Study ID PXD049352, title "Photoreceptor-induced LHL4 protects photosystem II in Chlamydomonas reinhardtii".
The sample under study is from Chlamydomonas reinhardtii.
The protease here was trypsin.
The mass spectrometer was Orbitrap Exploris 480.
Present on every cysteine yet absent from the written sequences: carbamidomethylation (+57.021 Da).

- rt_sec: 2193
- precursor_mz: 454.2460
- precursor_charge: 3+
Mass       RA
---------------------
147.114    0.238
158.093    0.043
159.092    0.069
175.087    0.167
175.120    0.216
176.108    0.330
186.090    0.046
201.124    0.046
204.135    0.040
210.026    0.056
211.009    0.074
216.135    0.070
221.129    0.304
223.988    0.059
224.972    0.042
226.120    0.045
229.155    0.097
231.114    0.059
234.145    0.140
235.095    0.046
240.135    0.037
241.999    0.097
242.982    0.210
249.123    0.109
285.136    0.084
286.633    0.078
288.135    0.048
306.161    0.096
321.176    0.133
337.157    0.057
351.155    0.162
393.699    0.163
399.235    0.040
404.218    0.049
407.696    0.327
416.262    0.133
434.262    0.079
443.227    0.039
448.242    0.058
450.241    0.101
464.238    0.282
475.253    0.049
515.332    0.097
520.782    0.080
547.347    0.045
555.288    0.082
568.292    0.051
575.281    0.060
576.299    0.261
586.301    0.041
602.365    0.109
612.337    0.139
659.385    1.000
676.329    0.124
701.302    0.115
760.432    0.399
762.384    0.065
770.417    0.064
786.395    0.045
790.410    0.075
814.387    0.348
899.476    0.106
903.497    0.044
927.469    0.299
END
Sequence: ALYGFDFLLSSK 0.90
PTMs: none | Formula: C66H97N13O18 | Cleavages seen: 5 of 11 | Protein match: Photosystem I P700 chlorophyll a apoprotein A2 (psaB, P09144) | Taxon: Chlamydomonas reinhardtii | Order taken from the database: A1-F7
Identified fragments: 814.387 = b7; 927.469 = b8; 147.114 = y1; 234.145 = y2; 321.176 = y3; 434.262 = y4; 216.135 = y2-H2O; 448.242 = prec-H2O+++; 547.347 = y5
Further peaks fit a co-eluting peptide: FWTAGAEK/2 at m/z 455.23, with 404.218 = y4; 475.253 = y5; 576.299 = y6; 762.384 = y7